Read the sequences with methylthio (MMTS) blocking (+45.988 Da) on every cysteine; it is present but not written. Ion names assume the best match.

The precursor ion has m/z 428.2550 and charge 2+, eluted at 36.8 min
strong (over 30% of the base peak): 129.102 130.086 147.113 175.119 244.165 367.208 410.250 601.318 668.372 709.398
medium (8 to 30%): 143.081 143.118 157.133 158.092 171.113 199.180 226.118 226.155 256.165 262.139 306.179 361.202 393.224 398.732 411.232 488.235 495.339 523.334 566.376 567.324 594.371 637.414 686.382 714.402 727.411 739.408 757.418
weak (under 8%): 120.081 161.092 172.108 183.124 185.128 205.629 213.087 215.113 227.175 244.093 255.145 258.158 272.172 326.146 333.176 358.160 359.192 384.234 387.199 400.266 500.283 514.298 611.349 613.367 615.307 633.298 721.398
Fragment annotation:
| m/z | ion |
|---|---|
| 147.113 | y1 |
| 262.139 | y2 |
| 333.176 | y3 |
| 183.124 | b1 |
| 410.250 | b3 |
| 523.334 | b4 |
| 594.371 | b5 |
| 709.398 | b6 |
| 129.102 | y1-H2O |
| 130.086 | y1-NH3 |
| 393.224 | b3-NH3 |
| 495.339 | a4 |
| 566.376 | a5 |
Leading candidate: (+26)-RVQLADK, 80%

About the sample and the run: The origin of the sample is Marchantia polymorpha. Digestion enzyme: trypsin. Acquired on Orbitrap Exploris 480 with HCD.